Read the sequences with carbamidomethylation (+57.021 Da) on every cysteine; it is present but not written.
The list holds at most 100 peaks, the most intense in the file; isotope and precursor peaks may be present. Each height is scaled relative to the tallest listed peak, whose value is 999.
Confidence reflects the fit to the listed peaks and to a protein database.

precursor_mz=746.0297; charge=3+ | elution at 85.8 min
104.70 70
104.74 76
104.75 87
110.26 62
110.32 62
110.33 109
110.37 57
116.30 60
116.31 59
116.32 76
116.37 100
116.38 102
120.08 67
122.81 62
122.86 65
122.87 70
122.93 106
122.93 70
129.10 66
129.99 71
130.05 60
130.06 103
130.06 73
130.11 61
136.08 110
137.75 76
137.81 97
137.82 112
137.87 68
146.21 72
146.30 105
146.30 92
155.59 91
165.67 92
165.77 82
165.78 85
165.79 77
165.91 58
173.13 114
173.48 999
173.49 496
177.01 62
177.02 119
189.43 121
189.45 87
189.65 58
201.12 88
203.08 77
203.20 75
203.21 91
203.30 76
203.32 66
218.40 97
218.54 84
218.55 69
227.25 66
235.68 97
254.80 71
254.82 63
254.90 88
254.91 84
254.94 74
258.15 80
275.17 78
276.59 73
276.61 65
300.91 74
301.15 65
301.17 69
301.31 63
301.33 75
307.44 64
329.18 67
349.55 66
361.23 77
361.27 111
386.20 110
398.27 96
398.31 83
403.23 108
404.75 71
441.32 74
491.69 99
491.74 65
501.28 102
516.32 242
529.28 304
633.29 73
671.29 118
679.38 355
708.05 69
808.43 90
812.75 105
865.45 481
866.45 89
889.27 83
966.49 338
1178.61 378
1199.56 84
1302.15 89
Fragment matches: imm(F) (120.08) | a2 (129.10) | imm(Y) (136.08) | y2-NH3 (258.15) | y2 (275.17) | y3-NH3 (386.20) | y3 (403.23) | a6 (501.28) | y4 (516.32) | b6 (529.28) | int. PTELDD (671.29) | y5 (679.38) | y6 (808.43) | y7 (865.45) | y7 isotope (866.45) | y8 (966.49) | b12 (1199.56)
Peptide call: VGAGPFPTELDDATGEYLQQK
Match confidence: 0.90
Modified residues: none; Molecular formula: C99H150N24O35; Precursor mass error: -1.0 ppm; Backbone bonds with an ion: 9 of 20; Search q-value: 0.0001; Source protein: Adenylosuccinate synthetase (purA, Q725K9); Organism: Nitratidesulfovibrio vulgaris; Residues the ladder does not order: V1-F6, P7-D12, Q20-K21

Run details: The sample was prepared from Nitratidesulfovibrio vulgaris str. Hildenborough. Experimental condition: strain: Hildenborough DSM 644; material: whole cell pellet; treatment: no sulfamethoxazole; dose: 0 µM; medium: hydrogen, acetate, sulfate; time: day 31, late stationary phase; extract: tryptic digest of crude extract. The digestion used trypsin. The spectra come from Orbitrap Fusion, and fragmentation was by HCD.